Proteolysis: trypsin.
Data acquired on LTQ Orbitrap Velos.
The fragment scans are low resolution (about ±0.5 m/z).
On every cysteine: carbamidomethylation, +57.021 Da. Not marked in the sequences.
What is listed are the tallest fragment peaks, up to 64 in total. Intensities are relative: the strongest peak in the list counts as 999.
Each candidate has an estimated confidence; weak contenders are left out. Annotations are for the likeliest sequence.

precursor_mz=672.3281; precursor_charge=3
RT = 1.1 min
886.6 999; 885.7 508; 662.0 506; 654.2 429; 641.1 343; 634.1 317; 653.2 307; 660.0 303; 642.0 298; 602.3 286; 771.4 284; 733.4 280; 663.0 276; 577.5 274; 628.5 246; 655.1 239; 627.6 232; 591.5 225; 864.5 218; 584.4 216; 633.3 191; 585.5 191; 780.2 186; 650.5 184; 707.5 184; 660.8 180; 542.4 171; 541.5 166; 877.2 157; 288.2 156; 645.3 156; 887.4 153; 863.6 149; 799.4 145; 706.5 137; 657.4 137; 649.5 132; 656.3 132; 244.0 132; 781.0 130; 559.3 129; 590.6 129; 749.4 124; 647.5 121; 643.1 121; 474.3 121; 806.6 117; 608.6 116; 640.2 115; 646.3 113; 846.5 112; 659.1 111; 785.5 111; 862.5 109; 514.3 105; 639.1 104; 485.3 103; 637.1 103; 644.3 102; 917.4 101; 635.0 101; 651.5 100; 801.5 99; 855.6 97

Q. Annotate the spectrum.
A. 244.0 b2 | 288.2 y2 | 474.3 y4 | 485.3 b9^2 | 559.3 y10^2 or y15^3 | 577.5 b11^2 | 602.3 y5 | 634.1 b12^2 or y17^3 | 707.5 b13^2 | 749.4 y6 | 771.4 b14^2 or y14-H2O^2 | 862.5 y7 | 864.5 b16^2 | 886.6 y16^2

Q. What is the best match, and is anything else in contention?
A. DQPDPHHAALALM(ox)QADLR (prob. 0.99)

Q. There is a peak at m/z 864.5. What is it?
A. m/z 864.5 is identified as b16^2, representing the first 16 residues (DQPDPHHAALALMQAD), charge 2+.

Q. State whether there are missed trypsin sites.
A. No.